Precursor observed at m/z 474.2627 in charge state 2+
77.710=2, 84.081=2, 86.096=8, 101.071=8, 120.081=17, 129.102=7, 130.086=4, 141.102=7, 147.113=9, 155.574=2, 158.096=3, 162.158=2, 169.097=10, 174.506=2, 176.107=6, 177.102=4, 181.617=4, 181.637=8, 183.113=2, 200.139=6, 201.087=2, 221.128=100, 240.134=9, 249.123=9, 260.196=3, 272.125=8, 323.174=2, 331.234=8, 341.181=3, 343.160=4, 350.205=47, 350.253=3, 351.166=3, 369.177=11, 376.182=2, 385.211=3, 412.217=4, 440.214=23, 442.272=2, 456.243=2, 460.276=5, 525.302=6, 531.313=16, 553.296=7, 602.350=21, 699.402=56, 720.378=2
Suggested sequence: TFPAAEALK
Probability: 99%
Formula: C44H70N10O13
Calculated mass: 946.5124 Da
Mass error: -1.6 ppm
Share of listed intensity explained: 84%
Specificity: one end was not made by the enzyme
Marked peaks:
* 147.113 = y1
* 260.196 = y2
* 331.234 = y3
* 460.276 = y4
* 531.313 = y5
* 602.350 = y6
* 699.402 = y7
* 350.205 = y7(2+)
* 249.123 = b2
* 129.102 = y1-H2O
* 130.086 = y1-NH3
* 221.128 = a2
* 141.102 = internal-PA-CO
* 169.097 = internal-PA
* 201.087 = internal-AE
* 240.134 = internal-PAA
* 272.125 = internal-AAE
* 343.160 = internal-AAEA
* 369.177 = internal-PAAE
* 385.211 = internal-AEAL
* 440.214 = internal-PAAEA
* 553.296 = internal-PAAEAL
* 84.081 = Imm-K-NH3
* 86.096 = Imm-L/I
* 120.081 = Imm-F

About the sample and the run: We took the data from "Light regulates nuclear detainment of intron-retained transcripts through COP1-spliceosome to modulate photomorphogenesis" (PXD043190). Organism of origin: Arabidopsis thaliana. The sample: genotype: DCS1 overexpression (YFP tag); treatment: immunoprecipitation bait DCS1 (YFP tag). Proteolysis was carried out with trypsin. The peptide ions were fragmented by HCD; the mass spectrometer was Orbitrap Fusion.